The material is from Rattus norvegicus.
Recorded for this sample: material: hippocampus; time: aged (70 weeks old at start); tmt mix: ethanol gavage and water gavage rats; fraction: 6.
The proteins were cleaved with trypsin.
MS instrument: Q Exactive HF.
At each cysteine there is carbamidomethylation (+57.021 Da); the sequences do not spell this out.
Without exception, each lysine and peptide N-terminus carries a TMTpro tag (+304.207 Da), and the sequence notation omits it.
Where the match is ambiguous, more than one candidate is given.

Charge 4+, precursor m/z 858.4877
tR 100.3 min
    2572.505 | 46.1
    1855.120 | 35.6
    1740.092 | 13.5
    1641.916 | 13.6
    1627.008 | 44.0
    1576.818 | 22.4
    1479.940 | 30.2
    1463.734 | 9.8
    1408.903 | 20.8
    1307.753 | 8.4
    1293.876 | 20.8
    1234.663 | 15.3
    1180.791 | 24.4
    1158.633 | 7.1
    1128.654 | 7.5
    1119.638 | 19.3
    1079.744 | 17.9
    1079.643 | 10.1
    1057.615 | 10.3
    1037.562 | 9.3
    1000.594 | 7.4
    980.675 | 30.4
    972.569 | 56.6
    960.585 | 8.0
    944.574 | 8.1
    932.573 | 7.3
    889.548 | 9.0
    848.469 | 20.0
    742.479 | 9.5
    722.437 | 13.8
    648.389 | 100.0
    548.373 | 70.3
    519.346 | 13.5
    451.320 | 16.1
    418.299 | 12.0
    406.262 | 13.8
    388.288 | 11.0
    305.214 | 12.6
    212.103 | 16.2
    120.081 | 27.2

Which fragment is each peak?
y(1) +K (451.320), y(2) +P (548.373), y(3) +K (980.675), y(4) +V (1079.744), y(5) +T (1180.791), y(6) +L (1293.876), y(7) +D (1408.903), y(8) +A (1479.940), y(9) +F (1627.008), y(10) +I (1740.092), y(11) +D (1855.120), b(1) +T (406.262), b(2) +L (519.346), b(3) +E (648.389), b(6) +PNL (972.569), b(7) +F (1119.638), b(8) +D (1234.663), b(10) +DN (1463.734), b(11) +I (1576.818), a(6) (944.574), int. PN (212.103), F immonium (120.081), cleaved tag (305.214)

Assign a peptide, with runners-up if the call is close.
1. TLEPNLFDDNIDIFADLTVKPK (0.99)

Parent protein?
WASH complex subunit 2 (Washc2, Q80X08), residues 1244 to 1265; number of other genes with the same peptide: 2.

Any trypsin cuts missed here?
Zero.

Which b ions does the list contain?
b1, b2, b3, b6, b7, b8, b10 and b11.

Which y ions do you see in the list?
y1, y2, y3, y4, y5, y6, y7, y8, y9, y10 and y11.